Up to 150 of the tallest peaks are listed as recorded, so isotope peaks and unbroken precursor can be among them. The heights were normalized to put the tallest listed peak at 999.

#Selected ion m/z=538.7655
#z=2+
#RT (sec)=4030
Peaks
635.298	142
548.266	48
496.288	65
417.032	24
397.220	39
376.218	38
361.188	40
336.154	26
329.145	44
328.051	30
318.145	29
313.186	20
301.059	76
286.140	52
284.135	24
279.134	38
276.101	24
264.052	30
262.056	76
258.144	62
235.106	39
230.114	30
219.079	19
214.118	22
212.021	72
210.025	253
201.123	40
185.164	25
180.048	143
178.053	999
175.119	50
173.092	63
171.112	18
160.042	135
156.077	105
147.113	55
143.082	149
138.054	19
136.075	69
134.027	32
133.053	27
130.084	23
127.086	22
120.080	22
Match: [Carbamyl]-VADISGDTQK (highly likely)
Chemical formula: C43H73N13O19
Monoisotopic mass: 1075.5146 Da
Explained intensity: 17%
Protein's organism: Homo sapiens
Neutral mass: 1075.516 Da
Order not fixed by the main ion series: G6-D7, T8-Q9
Peak labels: 130.084 (y1-NH3), 143.082 (b1), 147.113 (y1), 214.118 (b2), 258.144 (y2-NH3), 329.145 (b3), 376.218 (y3), 548.266 (y5), 635.298 (y6)

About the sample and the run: The biological source of the sample is Homo sapiens. Decellularized tissue solubilised in 8 M urea, reduced and alkylated, PNGase F, LysC and trypsin digestion, C18 desalting, label-free Q Exactive Plus with Ultimate 3000 LC. The proteins underwent trypsin digestion.